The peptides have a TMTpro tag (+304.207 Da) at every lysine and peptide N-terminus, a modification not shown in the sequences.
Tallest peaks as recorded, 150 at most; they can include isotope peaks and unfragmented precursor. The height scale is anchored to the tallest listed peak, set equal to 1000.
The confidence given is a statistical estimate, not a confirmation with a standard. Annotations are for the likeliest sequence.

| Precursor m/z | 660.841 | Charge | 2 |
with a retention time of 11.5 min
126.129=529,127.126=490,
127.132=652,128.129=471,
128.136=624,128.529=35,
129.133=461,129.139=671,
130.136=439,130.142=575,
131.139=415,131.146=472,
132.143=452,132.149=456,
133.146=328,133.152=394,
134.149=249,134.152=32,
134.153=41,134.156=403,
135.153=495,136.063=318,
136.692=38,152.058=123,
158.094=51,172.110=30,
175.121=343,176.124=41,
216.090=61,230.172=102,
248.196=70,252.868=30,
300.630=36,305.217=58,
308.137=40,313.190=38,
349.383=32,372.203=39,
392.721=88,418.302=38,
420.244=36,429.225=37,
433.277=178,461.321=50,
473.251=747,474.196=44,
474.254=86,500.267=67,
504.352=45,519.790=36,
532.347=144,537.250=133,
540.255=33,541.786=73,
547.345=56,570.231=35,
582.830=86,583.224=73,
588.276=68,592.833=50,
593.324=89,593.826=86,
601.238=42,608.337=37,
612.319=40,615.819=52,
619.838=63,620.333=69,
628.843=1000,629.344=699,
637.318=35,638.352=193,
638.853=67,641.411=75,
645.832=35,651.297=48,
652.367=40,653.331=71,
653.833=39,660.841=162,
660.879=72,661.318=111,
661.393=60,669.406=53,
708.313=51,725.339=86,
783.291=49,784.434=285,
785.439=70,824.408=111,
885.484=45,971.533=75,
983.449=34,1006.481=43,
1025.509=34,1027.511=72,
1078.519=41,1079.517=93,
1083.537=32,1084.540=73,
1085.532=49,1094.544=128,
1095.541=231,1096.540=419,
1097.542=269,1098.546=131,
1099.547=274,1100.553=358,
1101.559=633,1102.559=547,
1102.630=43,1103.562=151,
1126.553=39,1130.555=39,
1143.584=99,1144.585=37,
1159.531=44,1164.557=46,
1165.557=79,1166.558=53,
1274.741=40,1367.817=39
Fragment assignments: 175.12: y1, 537.25: y4, 433.28: b1, 532.35: b2, 669.41: b3, 784.43: b4, 392.72: b4²⁺, 885.48: b5, 500.27: b6²⁺, 158.09: y1-NH3, 372.20: y3-CH4SO, 473.25: y4-CH4SO, 588.28: y5-CH4SO, 725.34: y6-CH4SO, 824.41: y7-CH4SO, 504.35: a2, 641.41: a3, 628.84: precursor-CH4SO²⁺, 660.84: precursor²⁺, 305.22: whole tag, 126.13: tag reporter, 127.13: tag reporter, 127.13: tag reporter, 128.13: tag reporter, 128.14: tag reporter, 129.13: tag reporter, 129.14: tag reporter, 130.14: tag reporter, 130.14: tag reporter, 131.14: tag reporter, 131.15: tag reporter, 132.14: tag reporter, 132.15: tag reporter, 133.15: tag reporter, 133.15: tag reporter, 134.15: tag reporter, 134.15: tag reporter, 134.15: tag reporter, 134.16: tag reporter, 135.15: tag reporter, 176.12: y1 13C, 474.25: y4-CH4SO 13C, 629.34: precursor-CH4SO²⁺ 13C, 785.44: b4 13C
Interpretation: QVHDTNM[Oxidation]R
Certainty: 0.99
Competing matches: -
Molecular formula: C47[13C]7H90N16[15N]2O18S
Matched intensity: 65%
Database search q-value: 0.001
Neutral mass: 1319.667 Da

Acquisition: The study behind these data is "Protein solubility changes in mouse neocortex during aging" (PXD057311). The sample was sourced from Mus musculus. Neocortex tissue fractions run on short gels, in-gel trypsin digestion, TMT 18-plex labelling, pooling, basic pH reverse phase fractionation, nano C18 LC-MS/MS (90 min gradient) in data-dependent HCD mode on an Orbitrap. Conditions of this sample: run type: fraction series; material: neocortex; fraction: basic pH fraction 42. The digest was prepared with trypsin. The fragmentation method was HCD, and the measurements were made on Orbitrap Exploris 480.